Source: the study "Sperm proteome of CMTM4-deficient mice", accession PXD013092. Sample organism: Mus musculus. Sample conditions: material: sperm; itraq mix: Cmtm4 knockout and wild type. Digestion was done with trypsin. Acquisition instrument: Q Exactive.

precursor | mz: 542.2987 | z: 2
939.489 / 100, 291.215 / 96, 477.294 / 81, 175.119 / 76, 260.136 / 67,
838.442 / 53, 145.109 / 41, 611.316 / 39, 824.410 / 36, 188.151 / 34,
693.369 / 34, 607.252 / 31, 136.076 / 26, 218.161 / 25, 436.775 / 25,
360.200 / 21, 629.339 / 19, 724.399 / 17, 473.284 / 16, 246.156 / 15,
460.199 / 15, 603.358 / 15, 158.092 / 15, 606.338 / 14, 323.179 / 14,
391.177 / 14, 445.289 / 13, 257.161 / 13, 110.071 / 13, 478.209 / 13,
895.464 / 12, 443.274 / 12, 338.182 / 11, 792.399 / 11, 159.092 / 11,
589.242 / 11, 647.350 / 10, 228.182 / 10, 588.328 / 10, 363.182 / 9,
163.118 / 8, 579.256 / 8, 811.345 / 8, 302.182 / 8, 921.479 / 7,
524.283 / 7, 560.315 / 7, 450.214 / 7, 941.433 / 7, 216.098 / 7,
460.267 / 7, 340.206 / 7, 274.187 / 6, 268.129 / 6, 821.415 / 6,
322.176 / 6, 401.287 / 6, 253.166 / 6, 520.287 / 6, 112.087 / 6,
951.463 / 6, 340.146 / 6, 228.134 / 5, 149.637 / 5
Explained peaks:
ion	m/z
imm(R-17)	112.087
imm(Y)	136.076
cleaved tag	145.109
y1-17	158.092
y1	175.119
a1	218.161
b1	246.156
y2-17	257.161
y2	274.187
b2	360.200
a3	445.289
b3	473.284
y4	524.283
b4	560.315
y5	611.316
b5-18	629.339
b5	647.350
y6	724.399
b6-18	792.399
y7-17	821.415
y7	838.442
Interpretation: (itraq4)-TNISSYVR
Match confidence: 99%
Mods: an iTRAQ 4-plex tag on the N-terminus; Elemental formula: C44[13C]3H78N13[15N]O15; Monoisotopic mass: 1082.5842 Da; Bond coverage: 7 of 7; Taxon: Mus musculus; Measured neutral mass: 1082.583 Da; Residues whose order the peaks leave open: none